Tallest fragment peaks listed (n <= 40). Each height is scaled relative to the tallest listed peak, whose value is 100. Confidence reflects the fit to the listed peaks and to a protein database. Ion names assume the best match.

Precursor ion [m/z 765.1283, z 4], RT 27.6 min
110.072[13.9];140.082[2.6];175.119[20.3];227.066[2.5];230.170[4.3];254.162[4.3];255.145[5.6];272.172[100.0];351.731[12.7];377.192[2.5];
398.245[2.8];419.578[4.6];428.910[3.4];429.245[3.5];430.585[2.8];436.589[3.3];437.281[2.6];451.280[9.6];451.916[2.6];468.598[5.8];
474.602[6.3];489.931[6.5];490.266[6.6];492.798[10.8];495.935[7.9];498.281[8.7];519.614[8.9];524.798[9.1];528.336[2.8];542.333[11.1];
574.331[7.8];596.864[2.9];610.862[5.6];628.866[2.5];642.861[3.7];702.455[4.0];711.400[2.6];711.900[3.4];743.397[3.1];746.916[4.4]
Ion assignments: 175.12 y1 +R, 272.17 y2 +P, 702.46 b2 +(tmt)-K(tmt)D, 351.73 b2^2, 451.28 b4^2 +AQ, 524.80 b5^2 +M(ox), 574.33 b6^2 +V, 642.86 b7^2 +H, 428.91 b7^3, 743.40 b9^2 +SN, 495.94 b9^3, 519.61 b10^3 +A, 254.16 y2-H2O, 255.15 y2-NH3, 110.07 imm H, 230.17 intact tag, 429.25 b7^3 isotope
Hits: {"(tmt)-K(tmt)DAQM(ox)VHSNALNEDTQDELGDPR": 0.90}
Mods: a TMT 6/10/11-plex tag on the N-terminus, a TMT 6/10/11-plex tag on K1 and oxidation on M5
Formula: C120[13C]8H207N35[15N]2O47S
Calculated monoisotopic mass: 3056.4875 Da
Cleavages seen: 9 of 22
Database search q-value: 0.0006
From protein: Alpha-2-macroglobulin receptor-associated protein (Lrpap1, P55302)
Location: 131-153
Order not shown by the fragments: K1-D2, A3-Q4, S8-N9, L11-D21

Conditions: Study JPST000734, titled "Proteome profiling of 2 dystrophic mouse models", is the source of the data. Sample from Mus musculus. Proteolysis: trypsin. MS instrument: Q Exactive | fragmentation: HCD.